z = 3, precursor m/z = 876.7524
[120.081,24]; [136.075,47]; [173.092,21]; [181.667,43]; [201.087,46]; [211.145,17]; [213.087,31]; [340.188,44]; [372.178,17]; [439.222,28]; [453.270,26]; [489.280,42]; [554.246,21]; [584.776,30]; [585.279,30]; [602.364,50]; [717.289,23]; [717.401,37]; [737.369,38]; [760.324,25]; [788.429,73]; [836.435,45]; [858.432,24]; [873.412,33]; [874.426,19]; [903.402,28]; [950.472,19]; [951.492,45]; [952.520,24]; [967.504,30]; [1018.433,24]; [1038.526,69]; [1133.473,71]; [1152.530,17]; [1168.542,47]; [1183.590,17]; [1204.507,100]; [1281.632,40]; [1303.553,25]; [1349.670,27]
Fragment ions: 136.075 [Imm-Y]; 173.092 [a2]; 201.087 [b2]; 340.188 [PLE internal]; 439.222 [y3]; 453.270 [LPLE internal]; 554.246 [y4]; 760.324 [b9]; 873.412 [b10]; 903.402 [y7]; 1018.433 [y8]; 1133.473 [y9]; 1204.507 [y10]; 1303.553 [y11]
Match: AEMSAAAAGLPLELVADDSVYDYEK, probable
Chemical formula: C115H178N26O42S; Theoretical neutral mass: 2627.2313 Da; Explained intensity: 38%; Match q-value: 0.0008; From protein: Methyltransferase domain-containing protein (Rv2423, P71925); Residues: 280-304

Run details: The sample analysed here came from Mycobacterium tuberculosis H37Rv. Digest: trypsin. The data come from Orbitrap Eclipse.